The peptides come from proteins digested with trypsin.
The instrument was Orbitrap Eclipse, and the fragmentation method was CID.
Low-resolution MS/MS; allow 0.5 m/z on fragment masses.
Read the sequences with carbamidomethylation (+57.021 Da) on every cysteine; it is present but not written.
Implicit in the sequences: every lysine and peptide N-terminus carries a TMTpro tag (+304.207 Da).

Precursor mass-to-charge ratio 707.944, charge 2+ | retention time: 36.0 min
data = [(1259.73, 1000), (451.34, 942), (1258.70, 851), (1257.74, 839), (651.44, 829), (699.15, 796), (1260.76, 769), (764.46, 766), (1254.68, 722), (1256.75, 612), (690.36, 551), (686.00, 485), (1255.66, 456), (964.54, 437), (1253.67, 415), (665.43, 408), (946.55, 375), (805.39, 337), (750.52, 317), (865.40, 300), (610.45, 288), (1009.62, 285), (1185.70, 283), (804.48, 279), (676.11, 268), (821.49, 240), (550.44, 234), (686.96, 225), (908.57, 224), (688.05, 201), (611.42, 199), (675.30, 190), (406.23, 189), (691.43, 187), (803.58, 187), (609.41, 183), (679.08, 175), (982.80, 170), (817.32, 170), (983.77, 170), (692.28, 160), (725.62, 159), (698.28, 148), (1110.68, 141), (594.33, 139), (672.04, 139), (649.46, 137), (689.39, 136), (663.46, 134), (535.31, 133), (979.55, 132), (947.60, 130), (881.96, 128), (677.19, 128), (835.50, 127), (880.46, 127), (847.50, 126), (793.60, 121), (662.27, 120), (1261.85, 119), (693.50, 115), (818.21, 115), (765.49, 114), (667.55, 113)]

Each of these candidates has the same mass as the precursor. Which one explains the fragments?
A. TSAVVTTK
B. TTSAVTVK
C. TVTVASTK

Option B, TTSAVTVK. Matching b and y ions: 5 for A, 13 for B and 4 for C.

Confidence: near certain
Assignments:
- b1, 406.23
- y1, 451.34
- y2, 550.44
- b3, 594.33
- y3, 651.44
- b4, 665.43
- precursor-18^2, 699.15
- y4, 750.52
- b5, 764.46
- b5 13C, 765.49
- y5-18, 803.58
- y5-17, 804.48
- y5, 821.49
- b6-18, 847.50
- b6, 865.40
- y6, 908.57
- b7-18, 946.55
- b7-18 13C, 947.60
- b7, 964.54
- y7, 1009.62